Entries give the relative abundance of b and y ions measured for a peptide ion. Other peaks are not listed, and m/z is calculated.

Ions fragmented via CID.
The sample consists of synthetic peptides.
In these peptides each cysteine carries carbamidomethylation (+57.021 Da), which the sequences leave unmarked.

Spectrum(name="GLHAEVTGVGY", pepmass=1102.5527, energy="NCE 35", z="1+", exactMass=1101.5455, mz_values=[308.172, 338.171, 379.209, 395.193, 496.240, 508.251, 595.309, 607.320, 708.367, 724.351, 765.389, 795.388, 864.457, 921.479, 932.447, 1045.531], intensity_values=[1, 1, 2, 1, 1, 6, 1, 14, 10, 1, 15, 1, 100, 21, 5, 1], ann=["b(3)", "y(3)", "b(4)", "y(4)", "y(5)", "b(5)", "y(6)", "b(6)", "b(7)", "y(7)", "b(8)", "y(8)", "b(9)", "b(10)", "y(9)", "y(10)"])

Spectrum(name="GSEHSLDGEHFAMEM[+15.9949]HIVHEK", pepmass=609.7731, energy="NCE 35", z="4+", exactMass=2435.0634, mz_values=[206.085, 207.111, 209.127, 254.813, 274.103, 276.155, 306.143, 313.187, 350.481, 390.520, 392.167, 399.504, 411.162, 413.214, 414.199, 423.183, 455.234, 463.221, 466.863, 498.194, 512.283, 525.218, 551.922, 570.929, 585.276, 604.575, 609.271, 620.794, 625.367, 634.271, 642.270, 646.966, 675.293, 675.977, 694.328, 699.791, 720.979, 721.663, 726.305, 762.426, 762.858, 763.993, 764.312, 764.677, 793.688, 827.379, 837.830, 855.890, 906.359, 909.461, 912.369, 913.403, 962.901, 969.945, 1012.435, 1013.461, 1038.504, 1049.428, 1081.991, 1145.486, 1169.544, 1267.534, 1398.574, 1527.617], intensity_values=[1, 2, 3, 2, 4, 10, 3, 4, 5, 3, 5, 2, 12, 14, 8, 24, 51, 11, 4, 12, 62, 45, 35, 74, 49, 9, 1, 30, 40, 23, 19, 19, 11, 37, 46, 14, 34, 69, 72, 19, 19, 100, 100, 50, 13, 18, 17, 3, 14, 2, 14, 9, 5, 2, 3, 9, 1, 5, 1, 1, 1, 1, 1, 1], ann=["b(4)++", "y(3)++", "y(5)+++", "y(6)+++", "b(3)", "y(2)", "b(6)++", "y(5)++", "b(10)+++", "y(9)+++", "b(8)++", "b(11)+++", "b(4)", "y(3)", "y(10)+++", "b(12)+++", "y(7)++", "y(11)+++", "b(13)+++", "b(5)", "y(4)", "b(10)++", "y(13)+++", "y(14)+++", "y(9)++", "b(16)+++", "y(15)+++", "y(10)++", "y(5)", "b(12)++", "b(17)+++", "y(16)+++", "b(18)+++", "y(17)+++", "y(11)++", "b(13)++", "b(19)+++", "y(18)+++", "b(7)", "y(6)", "y(12)++", "b(20)+++", "b(14)++", "y(19)+++", "y(20)+++", "y(13)++", "b(15)++", "y(14)++", "b(16)++", "y(7)", "b(9)", "y(15)++", "b(17)++", "y(16)++", "b(18)++", "y(17)++", "y(8)", "b(10)", "y(18)++", "b(20)++", "y(9)", "b(12)", "b(13)", "b(14)"])

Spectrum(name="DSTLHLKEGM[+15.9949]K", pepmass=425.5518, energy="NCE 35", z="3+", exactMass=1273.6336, mz_values=[147.113, 176.088, 203.066, 277.632, 294.148, 304.657, 334.174, 351.170, 361.199, 398.222, 417.198, 429.729, 462.743, 480.212, 486.271, 491.254, 536.795, 554.257, 564.771, 580.311, 608.307, 667.341, 721.391, 795.436, 858.450], intensity_values=[1, 1, 7, 1, 1, 3, 1, 1, 6, 7, 1, 4, 1, 3, 14, 1, 100, 4, 2, 9, 1, 1, 1, 1, 1], ann=["y(1)", "y(3)++", "b(2)", "b(5)++", "y(2)", "y(5)++", "b(6)++", "y(3)", "y(6)++", "b(7)++", "b(4)", "y(7)++", "b(8)++", "y(4)", "y(8)++", "b(9)++", "y(9)++", "b(5)", "b(10)++", "y(10)++", "y(5)", "b(6)", "y(6)", "b(7)", "y(7)"])

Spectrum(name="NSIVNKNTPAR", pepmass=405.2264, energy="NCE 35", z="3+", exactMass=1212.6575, mz_values=[123.582, 172.108, 175.119, 202.082, 222.632, 246.156, 279.653, 315.166, 328.690, 343.209, 343.701, 400.722, 414.235, 436.235, 444.257, 450.257, 484.762, 506.799, 520.280, 528.278, 550.315, 558.299, 656.373, 686.394, 770.416, 800.437, 871.463], intensity_values=[1, 8, 5, 37, 2, 3, 2, 51, 7, 72, 72, 1, 16, 37, 11, 100, 2, 87, 3, 4, 19, 13, 3, 1, 4, 1, 3], ann=["y(2)++", "y(3)++", "y(1)", "b(2)", "y(4)++", "y(2)", "y(5)++", "b(3)", "b(6)++", "y(3)", "y(6)++", "y(7)++", "b(4)", "b(8)++", "y(4)", "y(8)++", "b(9)++", "y(9)++", "b(10)++", "b(5)", "y(10)++", "y(5)", "b(6)", "y(6)", "b(7)", "y(7)", "b(8)"])

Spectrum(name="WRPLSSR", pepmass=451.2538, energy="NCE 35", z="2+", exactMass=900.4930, mz_values=[175.119, 262.151, 277.166, 280.164, 320.682, 343.188, 349.183, 358.214, 440.240, 462.267, 553.325, 559.320, 640.357, 715.421, 727.389], intensity_values=[6, 1, 1, 2, 1, 33, 5, 4, 1, 1, 4, 100, 3, 1, 7], ann=["y(1)", "y(2)", "b(4)++", "y(5)++", "b(5)++", "b(2)", "y(3)", "y(6)++", "b(3)", "y(4)", "b(4)", "y(5)", "b(5)", "y(6)", "b(6)"])

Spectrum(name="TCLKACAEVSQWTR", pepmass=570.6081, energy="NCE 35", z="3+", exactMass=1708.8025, mz_values=[175.119, 252.136, 262.086, 276.167, 295.656, 339.172, 367.670, 375.170, 388.706, 403.188, 453.227, 462.246, 467.710, 488.746, 503.265, 517.244, 560.760, 574.302, 590.305, 604.280, 624.789, 668.327, 677.337, 717.829, 724.869, 734.332, 768.353, 776.405, 805.370, 905.448, 934.412, 976.485, 1033.480, 1120.513, 1207.552, 1248.571, 1448.731], intensity_values=[3, 1, 15, 11, 3, 13, 2, 6, 11, 10, 3, 40, 45, 2, 23, 45, 31, 1, 25, 1, 11, 14, 98, 18, 100, 6, 11, 38, 15, 8, 30, 3, 11, 2, 1, 1, 1], ann=["y(1)", "b(4)++", "b(2)", "y(2)", "y(4)++", "y(5)++", "b(6)++", "b(3)", "y(6)++", "b(7)++", "y(7)++", "y(3)", "b(8)++", "y(8)++", "b(4)", "b(9)++", "b(10)++", "b(5)", "y(4)", "y(10)++", "b(11)++", "y(11)++", "y(5)", "b(12)++", "y(12)++", "b(6)", "b(13)++", "y(6)", "b(7)", "y(7)", "b(8)", "y(8)", "b(9)", "b(10)", "y(10)", "b(11)", "y(12)"])

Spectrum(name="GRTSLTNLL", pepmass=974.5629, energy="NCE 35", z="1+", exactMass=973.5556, mz_values=[315.178, 359.229, 402.210, 460.277, 515.294, 573.361, 616.341, 660.393, 730.384, 761.440, 843.468, 917.541], intensity_values=[7, 2, 8, 3, 12, 4, 13, 21, 62, 5, 100, 6], ann=["b(3)", "y(3)", "b(4)", "y(4)", "b(5)", "y(5)", "b(6)", "y(6)", "b(7)", "y(7)", "b(8)", "y(8)"])

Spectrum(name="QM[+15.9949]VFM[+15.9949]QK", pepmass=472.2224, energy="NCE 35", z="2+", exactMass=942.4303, mz_values=[147.113, 275.171, 276.101, 285.141, 334.675, 375.170, 408.193, 422.207, 522.238, 569.275, 668.344, 669.273, 797.332, 815.379], intensity_values=[9, 7, 14, 4, 3, 10, 24, 100, 5, 29, 43, 21, 17, 22], ann=["y(1)", "y(2)", "b(2)", "y(4)++", "y(5)++", "b(3)", "y(6)++", "y(3)", "b(4)", "y(4)", "y(5)", "b(5)", "b(6)", "y(6)"])